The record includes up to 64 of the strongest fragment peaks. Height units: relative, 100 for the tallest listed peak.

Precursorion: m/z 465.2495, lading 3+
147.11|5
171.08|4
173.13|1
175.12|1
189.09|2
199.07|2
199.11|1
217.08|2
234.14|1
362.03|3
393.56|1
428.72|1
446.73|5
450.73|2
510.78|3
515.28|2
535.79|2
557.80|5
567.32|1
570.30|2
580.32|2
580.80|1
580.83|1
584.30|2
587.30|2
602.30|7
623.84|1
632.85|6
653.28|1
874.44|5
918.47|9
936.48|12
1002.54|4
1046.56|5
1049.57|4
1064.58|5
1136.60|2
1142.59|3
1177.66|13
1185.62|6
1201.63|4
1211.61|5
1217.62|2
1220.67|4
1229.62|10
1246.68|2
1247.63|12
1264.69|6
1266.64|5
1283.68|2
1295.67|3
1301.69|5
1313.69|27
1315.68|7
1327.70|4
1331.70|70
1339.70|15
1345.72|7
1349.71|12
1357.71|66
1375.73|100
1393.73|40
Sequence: ESLKAAPKTAM(diox)SK (prob. 0.75)
Peaks accounted for: 147.11 [y1 +K], 234.14 [y2 +S], 936.48 [y9], 1064.58 [y10 +K], 1177.66 [y11 +L], 1264.69 [y12 +S], 632.85 [y12^2], 217.08 [b2 +ES], 580.80 [b11^2], 1247.63 [b12 +S], 918.47 [y9-H2O], 1046.56 [y10-H2O], 580.32 [y11-H2O^2], 1246.68 [y12-H2O], 199.07 [b2-H2O], 1142.59 [b11-H2O], 1229.62 [b12-H2O], 189.09 [a2], 1393.73 [p]

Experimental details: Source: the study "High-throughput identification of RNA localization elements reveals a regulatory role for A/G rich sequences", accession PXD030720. Material from Mus musculus was analysed. Recorded for this sample: material: RNA pull-down eluate from differentiated neuronal cell lysate; extract: desthiobiotinylated RNA affinity purification. The protease here was trypsin. Instrument | Q Exactive HF. Note that fragments of known charge are reported as if singly charged.